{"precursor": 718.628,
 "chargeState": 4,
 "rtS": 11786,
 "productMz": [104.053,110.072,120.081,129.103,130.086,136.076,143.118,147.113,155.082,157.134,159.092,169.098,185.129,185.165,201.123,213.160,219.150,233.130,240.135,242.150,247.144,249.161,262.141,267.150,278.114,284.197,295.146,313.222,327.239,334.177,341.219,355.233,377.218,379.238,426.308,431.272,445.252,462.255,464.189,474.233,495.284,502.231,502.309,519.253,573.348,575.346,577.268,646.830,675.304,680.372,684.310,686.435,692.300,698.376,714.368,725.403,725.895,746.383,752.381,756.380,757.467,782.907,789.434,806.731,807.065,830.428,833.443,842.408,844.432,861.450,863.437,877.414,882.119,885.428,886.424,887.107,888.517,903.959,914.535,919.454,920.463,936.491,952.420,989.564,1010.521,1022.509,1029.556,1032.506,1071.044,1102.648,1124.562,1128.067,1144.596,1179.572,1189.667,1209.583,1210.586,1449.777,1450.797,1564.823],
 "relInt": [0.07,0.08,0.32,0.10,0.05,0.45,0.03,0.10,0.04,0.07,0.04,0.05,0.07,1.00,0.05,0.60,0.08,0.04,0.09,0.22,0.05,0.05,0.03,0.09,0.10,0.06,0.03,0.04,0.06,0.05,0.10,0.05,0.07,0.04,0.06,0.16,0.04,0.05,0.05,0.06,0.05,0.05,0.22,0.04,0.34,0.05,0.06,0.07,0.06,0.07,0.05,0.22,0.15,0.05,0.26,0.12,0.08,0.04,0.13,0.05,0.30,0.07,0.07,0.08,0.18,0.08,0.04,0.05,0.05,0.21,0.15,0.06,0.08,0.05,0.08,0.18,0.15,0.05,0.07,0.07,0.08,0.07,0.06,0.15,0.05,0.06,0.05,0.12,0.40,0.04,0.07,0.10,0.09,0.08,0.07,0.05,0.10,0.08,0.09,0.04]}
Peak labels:
mz,ion
147.113,y1
431.272,y4
502.309,y5
573.348,y6
686.435,y7
757.467,y8
379.238,y8^2
888.517,y9
989.564,y10
495.284,y10^2
1102.648,y11
1189.667,y12
1449.777,y14
725.403,y14^2
1564.823,y15
782.907,y15^2
936.491,y18^2
1022.509,y20^2
1071.044,y21^2
714.368,y21^3
1128.067,y22^2
752.381,y22^3
1209.583,y23^2
806.731,y23^3
844.432,y24^3
863.437,y25^3
887.107,y26^3
213.160,b2
284.197,b3
341.219,b4
885.428,b17^2
129.103,y1-H2O
130.086,y1-NH3
185.165,a2
313.222,a4
155.082,PG internal
157.134,LA-CO internal
185.129,LA internal
201.123,SL internal
242.150,LAG internal
278.114,YN internal
334.177,GLY internal
355.233,LAGL internal
464.189,PGDGH internal
104.053,imm M
110.072,imm H
136.076,imm Y
807.065,y23^3 isotope
Likeliest peptide: VLAGLYNPGDGHIDPYSLTMALAAGARK
Confidence: confident, 99%
Lower-ranked matches: nothing close
Modifications: none
Chemical formula: C128H203N35O38S
Monoisotopic mass: 2870.4749 Da
Matched intensity: 66%
Backbone bonds with an ion: 20 of 27
Source protein: Dimethylglycine dehydrogenase, mitochondrial (DMGDH, Q9UI17)
Taxon: Homo sapiens
Neutral mass: 2870.483 Da
Residues whose order the peaks leave open: V1-L2, G9-D10, G11-I13, P15-Y16, G25-R27

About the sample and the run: The analysed material came from Homo sapiens. Recorded for this sample: method: Q Exactive, LC-MS/MS. The peptides result from digestion with trypsin. Acquired with HCD fragmentation.